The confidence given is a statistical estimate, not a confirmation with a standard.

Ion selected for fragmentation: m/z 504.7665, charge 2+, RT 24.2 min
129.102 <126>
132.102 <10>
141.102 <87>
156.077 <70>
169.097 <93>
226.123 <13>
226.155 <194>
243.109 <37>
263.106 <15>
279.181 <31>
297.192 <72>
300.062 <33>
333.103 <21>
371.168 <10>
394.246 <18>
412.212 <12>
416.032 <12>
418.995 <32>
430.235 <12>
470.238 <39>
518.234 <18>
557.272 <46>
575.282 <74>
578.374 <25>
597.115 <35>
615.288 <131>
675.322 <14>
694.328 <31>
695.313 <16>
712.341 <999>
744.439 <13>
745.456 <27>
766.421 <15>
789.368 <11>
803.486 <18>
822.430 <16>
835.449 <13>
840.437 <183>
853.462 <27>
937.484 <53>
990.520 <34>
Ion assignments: 712.341 y6, 226.155 internal PK, 840.437 y7, 615.288 y5, 169.097 b2, 141.102 a2, 297.192 b3, 156.077 y1, 937.484 y8, 557.272 internal PPFQS, 470.238 internal PPFQ, 243.109 y2, 279.181 b3-H2O, 694.328 y6-H2O, 853.462 b8, 394.246 b4, 518.234 y4, 822.430 y7-H2O, 695.313 y6-NH3, 766.421 b7, 835.449 b8-H2O, 412.212 y7-NH3²⁺, 371.168 y3
Peptide matches: {"APKPPFQSH": 0.99}
Molecular formula: C47H69N13O12; Calculated monoisotopic mass: 1007.5189 Da; Error: -0.4 ppm; Matched intensity: 81%; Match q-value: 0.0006; Protein's organism: Homo sapiens

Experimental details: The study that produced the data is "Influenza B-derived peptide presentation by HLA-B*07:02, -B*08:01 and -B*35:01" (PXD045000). Species: Homo sapiens. Sample details: strain: C1R.B*07:02; material: B-lymphoblastoid cells; genotype: transfected with HLA-B*07:02; treatment: uninfected; extract: HLA class I peptides immunopurified with W6/32 antibody; fraction: pool 8. The peptides were analyzed without enzymatic digestion. Acquisition instrument: Q Exactive.